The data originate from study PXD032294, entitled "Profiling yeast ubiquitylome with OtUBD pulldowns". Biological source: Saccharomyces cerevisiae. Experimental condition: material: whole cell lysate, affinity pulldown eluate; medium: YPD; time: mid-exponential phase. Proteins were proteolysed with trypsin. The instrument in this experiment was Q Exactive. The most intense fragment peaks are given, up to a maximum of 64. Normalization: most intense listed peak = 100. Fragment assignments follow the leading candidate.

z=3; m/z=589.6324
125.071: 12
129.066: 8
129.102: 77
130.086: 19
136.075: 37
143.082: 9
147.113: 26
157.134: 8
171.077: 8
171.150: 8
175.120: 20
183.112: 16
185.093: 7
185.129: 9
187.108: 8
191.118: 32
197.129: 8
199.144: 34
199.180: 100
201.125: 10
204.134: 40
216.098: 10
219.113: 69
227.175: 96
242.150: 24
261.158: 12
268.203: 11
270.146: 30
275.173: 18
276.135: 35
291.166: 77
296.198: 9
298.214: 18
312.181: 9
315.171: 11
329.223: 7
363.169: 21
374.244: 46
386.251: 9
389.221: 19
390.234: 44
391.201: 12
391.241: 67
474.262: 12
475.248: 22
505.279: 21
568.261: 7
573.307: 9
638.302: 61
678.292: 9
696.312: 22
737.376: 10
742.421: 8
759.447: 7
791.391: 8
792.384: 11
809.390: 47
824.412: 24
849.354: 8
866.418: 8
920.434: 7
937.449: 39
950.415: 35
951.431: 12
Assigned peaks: 136.075 Imm-Y, 157.134 a2, 175.120 y1, 185.129 b2, 296.198 b3-NH3, 312.181 y2, 475.248 y3, 638.302 y4, 737.376 y5, 742.421 b7, 824.412 y6
Putative peptide: ALKLDSNNSSVYYHR, fairly confident, 90%
Intensity explained: 14% | Protein: Mitochondrial import receptor subunit TOM70 (TOM70, P07213) | Location: 389-403 | Species: Saccharomyces cerevisiae | Neutral mass: 1765.875 Da